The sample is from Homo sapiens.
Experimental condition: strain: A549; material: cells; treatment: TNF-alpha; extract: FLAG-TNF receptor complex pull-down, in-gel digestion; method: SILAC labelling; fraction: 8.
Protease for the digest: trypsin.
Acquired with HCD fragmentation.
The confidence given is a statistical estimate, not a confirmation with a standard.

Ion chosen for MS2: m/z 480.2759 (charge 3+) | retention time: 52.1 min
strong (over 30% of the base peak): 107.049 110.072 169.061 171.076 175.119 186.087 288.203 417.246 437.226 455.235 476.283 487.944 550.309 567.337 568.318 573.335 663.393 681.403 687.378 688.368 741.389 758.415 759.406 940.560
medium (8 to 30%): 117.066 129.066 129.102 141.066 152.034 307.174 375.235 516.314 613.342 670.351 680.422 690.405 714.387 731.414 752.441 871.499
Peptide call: [Acetyl]-RANALLANGVELR [firm]
PTMs: acetylation on the N-terminus; Formula: C61H107N21O19; Precursor mass error: +0.5 ppm; Bonds covered: 9 of 12; Protein match: Tumor necrosis factor (TNF, P01375); Organism: Homo sapiens
What each peak is: b5-H2O (550.31), y6 (687.38), y5 (573.34), y3 (417.25), b5 (568.32), y7 (758.42), y2 (288.20), b4-H2O (437.23), y7-NH3 (741.39), b6-H2O (663.39), b4 (455.24), b6 (681.40), y1 (175.12), int. AN (186.09), y6-NH3 (670.35), y4 (516.31), b7 (752.44), y8 (871.50)